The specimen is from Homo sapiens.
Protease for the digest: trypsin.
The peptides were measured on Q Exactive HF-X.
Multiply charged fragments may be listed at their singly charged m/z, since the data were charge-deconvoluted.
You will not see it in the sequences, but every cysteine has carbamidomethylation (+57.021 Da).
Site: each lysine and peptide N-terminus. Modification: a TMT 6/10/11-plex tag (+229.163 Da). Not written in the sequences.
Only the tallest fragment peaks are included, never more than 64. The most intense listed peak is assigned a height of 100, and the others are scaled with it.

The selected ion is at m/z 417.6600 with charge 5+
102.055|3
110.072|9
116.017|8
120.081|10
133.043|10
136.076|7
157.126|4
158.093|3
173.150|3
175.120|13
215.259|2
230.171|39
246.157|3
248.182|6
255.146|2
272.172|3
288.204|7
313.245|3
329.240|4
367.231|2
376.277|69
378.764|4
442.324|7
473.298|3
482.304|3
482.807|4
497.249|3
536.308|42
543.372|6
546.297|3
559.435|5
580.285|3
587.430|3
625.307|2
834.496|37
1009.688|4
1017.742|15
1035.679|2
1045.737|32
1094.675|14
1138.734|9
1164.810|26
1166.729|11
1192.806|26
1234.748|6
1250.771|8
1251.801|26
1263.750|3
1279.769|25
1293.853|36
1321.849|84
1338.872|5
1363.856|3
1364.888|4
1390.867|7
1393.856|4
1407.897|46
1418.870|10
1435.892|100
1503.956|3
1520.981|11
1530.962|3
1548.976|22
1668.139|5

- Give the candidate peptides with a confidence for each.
  #1 KTKFENLCK [99%]

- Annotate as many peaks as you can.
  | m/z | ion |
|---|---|
| 102.06 | imm(E) |
| 120.08 | imm(F) |
| 133.04 | imm(C(cam)) |
| 230.17 | whole tag |
| 376.28 | y1 |
| 536.31 | y2 |
| 559.44 | a1 |
| 587.43 | b1 |
| 1017.74 | a3 |
| 1045.74 | b3 |
| 1164.81 | a4 |
| 1192.81 | b4 |
| 1293.85 | a5 |
| 1321.85 | b5 |
| 1407.90 | a6 |
| 1418.87 | b6-NH3 |
| 1435.89 | b6 |
| 1520.98 | a7 |
| 1530.96 | b7-H2O |
| 1548.98 | b7 |

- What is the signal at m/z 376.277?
  Ion y1 is the peak at m/z 376.277: the last residue (K), charge 1+.

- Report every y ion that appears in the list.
  y1 and y2.